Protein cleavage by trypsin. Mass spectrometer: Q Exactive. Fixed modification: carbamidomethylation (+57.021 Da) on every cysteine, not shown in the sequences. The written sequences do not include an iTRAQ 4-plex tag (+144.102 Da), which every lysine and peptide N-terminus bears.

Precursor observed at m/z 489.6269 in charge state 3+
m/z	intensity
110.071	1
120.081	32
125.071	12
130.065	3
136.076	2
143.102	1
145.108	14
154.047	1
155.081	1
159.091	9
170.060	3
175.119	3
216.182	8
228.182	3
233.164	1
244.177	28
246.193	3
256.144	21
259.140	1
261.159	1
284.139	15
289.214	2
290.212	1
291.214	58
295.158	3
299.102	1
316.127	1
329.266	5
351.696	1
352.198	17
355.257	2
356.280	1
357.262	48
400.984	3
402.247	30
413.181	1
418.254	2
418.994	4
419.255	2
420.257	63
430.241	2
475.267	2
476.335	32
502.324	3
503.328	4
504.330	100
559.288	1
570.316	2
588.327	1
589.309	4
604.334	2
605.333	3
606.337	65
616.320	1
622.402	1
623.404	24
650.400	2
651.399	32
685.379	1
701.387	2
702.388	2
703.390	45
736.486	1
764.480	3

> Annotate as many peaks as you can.
291.214 → y1+ +K
420.257 → y2+ +E
606.337 → y3+ +W
703.390 → y4+ +P
352.198 → y4++
244.177 → b1+ +V
357.262 → b2+ +I
504.330 → b3+ +F
651.399 → b4+ +F
764.480 → b5+ +L
402.247 → y2-H2O+
588.327 → y3-H2O+
589.309 → y3-NH3+
295.158 → y3-NH3++
685.379 → y4-H2O+
216.182 → a1+
329.266 → a2+
476.335 → a3+
623.404 → a4+
736.486 → a5+
233.164 → internal-IF-CO
256.144 → internal-PW-CO
261.159 → internal-IF
284.139 → internal-PW
316.127 → internal-WE
413.181 → internal-PWE
120.081 → immonium F
159.091 → immonium W
145.108 → intact tag

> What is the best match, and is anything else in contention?
VIFFLPWEK (confident, 99%)